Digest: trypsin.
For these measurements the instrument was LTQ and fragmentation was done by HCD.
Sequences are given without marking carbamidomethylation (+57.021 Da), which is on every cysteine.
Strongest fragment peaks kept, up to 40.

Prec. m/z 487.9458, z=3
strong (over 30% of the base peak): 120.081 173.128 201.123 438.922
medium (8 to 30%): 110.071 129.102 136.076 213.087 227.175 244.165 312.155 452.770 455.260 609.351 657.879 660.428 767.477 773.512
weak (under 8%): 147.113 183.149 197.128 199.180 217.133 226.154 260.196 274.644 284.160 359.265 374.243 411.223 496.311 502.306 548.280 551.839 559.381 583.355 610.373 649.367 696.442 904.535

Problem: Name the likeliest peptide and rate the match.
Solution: FPDVVHALKPNPK - 99%

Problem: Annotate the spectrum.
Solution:
- 110.071: H immonium
- 120.081: F immonium
- 129.102: y1-H2O
- 147.113: y1
- 213.087: internal PD
- 217.133: a2
- 226.154: y2-H2O
- 244.165: y2
- 312.155: internal PDV
- 411.223: internal PDVV
- 438.922: y12^3+
- 452.770: y8^2+
- 455.260: y4
- 502.306: y9^2+
- 548.280: internal PDVVH
- 551.839: y10^2+
- 583.355: y5
- 609.351: y11^2+
- 657.879: y12^2+
- 696.442: y6
- 767.477: y7
- 904.535: y8